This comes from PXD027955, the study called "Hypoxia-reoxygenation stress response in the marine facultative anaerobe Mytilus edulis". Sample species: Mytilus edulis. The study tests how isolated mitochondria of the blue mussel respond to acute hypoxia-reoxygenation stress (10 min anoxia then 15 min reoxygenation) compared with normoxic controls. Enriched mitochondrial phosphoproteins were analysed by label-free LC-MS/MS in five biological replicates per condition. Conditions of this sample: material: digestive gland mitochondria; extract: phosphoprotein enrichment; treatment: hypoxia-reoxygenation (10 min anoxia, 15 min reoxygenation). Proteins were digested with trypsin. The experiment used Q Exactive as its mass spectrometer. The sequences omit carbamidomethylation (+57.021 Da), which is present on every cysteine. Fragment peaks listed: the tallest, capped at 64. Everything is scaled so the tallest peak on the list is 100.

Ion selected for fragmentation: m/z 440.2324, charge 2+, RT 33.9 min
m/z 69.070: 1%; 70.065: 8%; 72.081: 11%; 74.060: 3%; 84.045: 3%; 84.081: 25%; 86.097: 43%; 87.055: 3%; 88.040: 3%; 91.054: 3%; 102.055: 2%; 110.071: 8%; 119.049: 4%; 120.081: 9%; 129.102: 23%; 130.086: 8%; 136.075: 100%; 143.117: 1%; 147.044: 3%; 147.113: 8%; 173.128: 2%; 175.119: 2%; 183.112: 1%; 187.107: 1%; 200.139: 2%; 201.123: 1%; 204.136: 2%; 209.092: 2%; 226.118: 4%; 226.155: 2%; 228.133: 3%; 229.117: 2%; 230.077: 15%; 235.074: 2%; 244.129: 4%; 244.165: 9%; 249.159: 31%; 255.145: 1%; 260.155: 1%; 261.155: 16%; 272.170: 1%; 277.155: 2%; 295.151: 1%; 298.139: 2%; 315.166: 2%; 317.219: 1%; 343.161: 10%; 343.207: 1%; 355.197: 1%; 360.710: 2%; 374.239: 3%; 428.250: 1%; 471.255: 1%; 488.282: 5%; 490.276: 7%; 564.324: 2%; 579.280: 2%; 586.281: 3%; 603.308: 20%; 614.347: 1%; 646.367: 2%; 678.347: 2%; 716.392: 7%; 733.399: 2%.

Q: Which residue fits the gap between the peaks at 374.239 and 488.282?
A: The separation is 114.043, consistent with asparagine (N) at residue mass 114.043.

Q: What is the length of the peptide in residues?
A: The peptide has 7 residues.

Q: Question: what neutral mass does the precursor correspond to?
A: That works out to 878.450 Da: (m/z − 1.00728) × 2.

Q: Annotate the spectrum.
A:
y1 +K 147.11
y2 +N 261.16
y3 +L 374.24
y4 +N 488.28
y5 +D 603.31
y6 +I 716.39
b2 +YI 277.16
y1-18 129.10
y1-17 130.09
y2-17 244.13
y4-17 471.26
y5-17 586.28
a2 249.16
internal NL-28 200.14
internal ID-28 201.12
internal NL 228.13
internal ID 229.12
internal DN 230.08
internal IDN 343.16
imm. K-17 84.08
imm. L/I 86.10
imm. N 87.06
imm. D 88.04
imm. Y 136.08

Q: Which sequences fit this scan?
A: YIDNLNK
Estimated confidence: 0.99

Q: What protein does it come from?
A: 2-methoxy-6-polyprenyl-1,4-benzoquinol methylase, mitochondrial (MEDL_4631, A0A8S3PZL6), residues 112 to 118; number of other genes with the same peptide: 2.

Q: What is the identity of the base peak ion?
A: The peak at m/z 136.075 is assigned to imm. Y, which represents the immonium ion of tyrosine.

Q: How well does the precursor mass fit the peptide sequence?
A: Taking 440.2322 as the calculated m/z, the error equals +0.5 ppm.